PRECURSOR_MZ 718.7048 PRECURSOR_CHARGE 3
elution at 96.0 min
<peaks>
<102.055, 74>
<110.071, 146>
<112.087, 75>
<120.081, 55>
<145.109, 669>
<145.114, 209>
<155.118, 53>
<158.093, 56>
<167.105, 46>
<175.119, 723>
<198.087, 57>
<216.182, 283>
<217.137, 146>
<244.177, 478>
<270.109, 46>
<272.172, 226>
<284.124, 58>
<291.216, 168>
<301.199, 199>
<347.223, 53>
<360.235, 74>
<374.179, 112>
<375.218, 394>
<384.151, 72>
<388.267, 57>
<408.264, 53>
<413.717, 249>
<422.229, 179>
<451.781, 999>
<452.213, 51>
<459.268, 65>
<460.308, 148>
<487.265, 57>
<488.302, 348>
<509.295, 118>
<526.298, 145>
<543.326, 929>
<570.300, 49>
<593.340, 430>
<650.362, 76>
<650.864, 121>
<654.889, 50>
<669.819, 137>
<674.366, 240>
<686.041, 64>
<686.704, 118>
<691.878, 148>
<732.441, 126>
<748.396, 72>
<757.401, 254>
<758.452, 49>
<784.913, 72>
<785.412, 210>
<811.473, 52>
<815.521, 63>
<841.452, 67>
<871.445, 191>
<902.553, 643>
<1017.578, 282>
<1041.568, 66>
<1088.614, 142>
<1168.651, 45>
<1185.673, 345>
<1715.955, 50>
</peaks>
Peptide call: [iTRAQ4plex]-VMLGET[Phospho]NPADSK[iTRAQ4plex]PGTIR
Posterior probability: 99%
Close rivals: nothing close
Chemical formula: C83[13C]6H153N24[15N]2O31PS
Theoretical neutral mass: 2153.0795 Da
Error: +6.0 ppm
Backbone bonds with an ion: 12 of 16
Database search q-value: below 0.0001
Neutral mass: 2153.093 Da
Stretches of unproven order: G4-E5, P13-I16
Assignments:
- y7²⁺, 451.78
- y5, 543.33
- y1, 175.12
- whole tag, 145.11
- y7, 902.55
- b1, 244.18
- y10²⁺, 593.34
- b2, 375.22
- b3, 488.30
- y10, 1185.67
- a1, 216.18
- y8, 1017.58
- b6-H3PO4, 757.40
- b5, 674.37
- b7-H3PO4, 871.45
- a3, 460.31
- y12-H3PO4²⁺, 691.88
- y5-NH3, 526.30
- y9, 1088.61
- y11²⁺ 13C, 650.86
- y8²⁺, 509.30
- y11²⁺, 650.36
- imm. R-NH3, 112.09
- imm. E, 102.06
- int(SK[iTRAQ4plex]), 360.24
- y14-H3PO4²⁺, 784.91
- y15-H3PO4²⁺, 841.45
- precursor-H3PO4³⁺, 686.04
- y6, 815.52
- int(PAD), 284.12
- y1-NH3, 158.09
- a2, 347.22
- y6²⁺, 408.26
- y10-NH3, 1168.65

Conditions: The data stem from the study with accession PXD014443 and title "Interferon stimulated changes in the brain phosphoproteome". Organism: Mus musculus. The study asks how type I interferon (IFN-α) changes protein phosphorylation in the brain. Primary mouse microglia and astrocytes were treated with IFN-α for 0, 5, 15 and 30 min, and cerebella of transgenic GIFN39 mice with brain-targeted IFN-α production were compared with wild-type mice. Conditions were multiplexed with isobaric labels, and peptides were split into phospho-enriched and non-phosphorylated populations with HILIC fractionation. Recorded for this sample: material: primary astrocytes; extract: singly phosphorylated peptides; fraction: 2. Digestion was done with trypsin. Which instrument? Q Exactive.